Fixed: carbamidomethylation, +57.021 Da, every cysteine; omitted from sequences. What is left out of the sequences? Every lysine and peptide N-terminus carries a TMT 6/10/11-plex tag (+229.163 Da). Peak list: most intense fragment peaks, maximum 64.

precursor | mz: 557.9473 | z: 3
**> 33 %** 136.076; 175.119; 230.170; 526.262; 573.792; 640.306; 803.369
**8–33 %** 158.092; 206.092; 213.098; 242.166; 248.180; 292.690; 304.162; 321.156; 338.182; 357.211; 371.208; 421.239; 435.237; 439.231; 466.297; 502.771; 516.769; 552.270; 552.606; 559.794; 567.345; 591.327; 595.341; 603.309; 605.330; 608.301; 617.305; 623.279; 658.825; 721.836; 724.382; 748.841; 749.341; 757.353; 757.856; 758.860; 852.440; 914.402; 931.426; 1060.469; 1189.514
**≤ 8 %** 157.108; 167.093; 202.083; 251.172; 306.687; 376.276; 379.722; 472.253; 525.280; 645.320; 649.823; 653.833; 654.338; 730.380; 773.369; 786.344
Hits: {"PREEQYNSTYR": "99%"}
Elemental formula: C69[13C]4H111N20[15N]O24
Mass error: -0.9 ppm
Share of listed intensity explained: 67%
Residues whose order the peaks leave open: P1-R2
Fragment ions:
m/z 175.119: y1+
m/z 338.182: y2+
m/z 439.231: y3+
m/z 526.262: y4+
m/z 640.306: y5+
m/z 803.369: y6+
m/z 931.426: y7+
m/z 1060.469: y8+
m/z 1189.514: y9+
m/z 242.166: b2++
m/z 306.687: b3++
m/z 371.208: b4++
m/z 435.237: b5++
m/z 516.769: b6++
m/z 573.792: b7++
m/z 617.305: b8++
m/z 157.108: y1-H2O+
m/z 158.092: y1-NH3+
m/z 321.156: y2-NH3+
m/z 623.279: y5-NH3+
m/z 786.344: y6-NH3+
m/z 914.402: y7-NH3+
m/z 466.297: b2-NH3+
m/z 595.341: b3-NH3+
m/z 724.382: b4-NH3+
m/z 852.440: b5-NH3+
m/z 608.301: b8-H2O++
m/z 658.825: b9-H2O++
m/z 552.270: precursor-NH3+++
m/z 202.083: int(NS)
m/z 136.076: imm. Y
m/z 230.170: tag ion
m/z 552.606: precursor-NH3+++ M+1

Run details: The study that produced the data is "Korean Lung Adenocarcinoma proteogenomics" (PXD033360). Taxonomy: Homo sapiens. Conditions of this sample: material: lung tissue; clinical group: never-smoker lung adenocarcinoma without EGFR or ALK alteration; extract: tryptic peptides, high-pH reversed-phase fraction, global proteome; fraction: 10. Protease used: trypsin. Spectra were acquired by HCD fragmentation; the instrument was Q Exactive.